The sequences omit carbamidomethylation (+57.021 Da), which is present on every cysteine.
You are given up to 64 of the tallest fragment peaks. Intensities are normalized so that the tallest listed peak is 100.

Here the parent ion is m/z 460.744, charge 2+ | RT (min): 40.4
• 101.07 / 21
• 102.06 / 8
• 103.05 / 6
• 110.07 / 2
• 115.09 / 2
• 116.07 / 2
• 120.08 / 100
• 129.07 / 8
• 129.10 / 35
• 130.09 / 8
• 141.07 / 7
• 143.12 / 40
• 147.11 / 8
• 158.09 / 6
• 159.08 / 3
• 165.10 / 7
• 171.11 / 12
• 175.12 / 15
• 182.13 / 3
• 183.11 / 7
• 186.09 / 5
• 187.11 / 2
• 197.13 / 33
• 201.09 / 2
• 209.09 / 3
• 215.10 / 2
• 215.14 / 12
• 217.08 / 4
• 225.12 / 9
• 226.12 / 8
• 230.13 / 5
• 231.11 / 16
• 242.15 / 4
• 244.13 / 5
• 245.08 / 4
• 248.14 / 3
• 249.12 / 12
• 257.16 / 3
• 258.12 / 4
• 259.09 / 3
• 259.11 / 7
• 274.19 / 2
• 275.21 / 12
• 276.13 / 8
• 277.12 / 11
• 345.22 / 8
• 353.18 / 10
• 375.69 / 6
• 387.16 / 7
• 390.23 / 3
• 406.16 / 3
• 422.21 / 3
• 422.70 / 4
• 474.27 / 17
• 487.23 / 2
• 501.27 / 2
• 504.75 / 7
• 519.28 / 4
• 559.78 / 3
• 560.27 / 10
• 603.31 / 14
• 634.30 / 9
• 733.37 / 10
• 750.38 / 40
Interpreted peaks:
ion	m/z
y1 +R	175.12
y2 +V	274.19
y3 +A	345.22
y4 +E	474.27
y5 +E	603.31
y6 +F	750.38
y6²⁺	375.69
b2 +AV	171.11
y1-NH3	158.09
y2-NH3	257.16
a2	143.12
internal EA	201.09
internal FE-CO	249.12
internal EE	259.09
internal FE-H2O	259.11
internal FE	277.12
internal FEE	406.16
imm(E)	102.06
imm(F)	120.08
Potential peptides:
1. AVFEEAVR (prob. 0.99)
Theoretical neutral mass: 919.4763 Da | Intensity explained: 48% | Cleavages seen: 6 of 7 | Protein match: BMA-MIG-2 (bma-mig-2, A0A0K0J6Q6) | Organism: Brugia malayi | Residues whose order the peaks leave open: A1-V2
Probable second peptide in the scan: ELQFQVDEDKK, charge 3, m/z 460.23; its peaks: y1 147.11, y2 275.21, y3 390.23, y4 519.28, y5 634.30, y6 733.37

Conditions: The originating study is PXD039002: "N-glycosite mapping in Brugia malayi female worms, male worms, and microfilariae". The material is from Brugia malayi. Sample details: material: microfilariae; time: microfilariae; treatment: PNGase F deglycosylation in 18O water; extract: total tryptic peptides (no enrichment). The digesting enzyme was trypsin. Mass spectrometer Q Exactive, fragmentation HCD.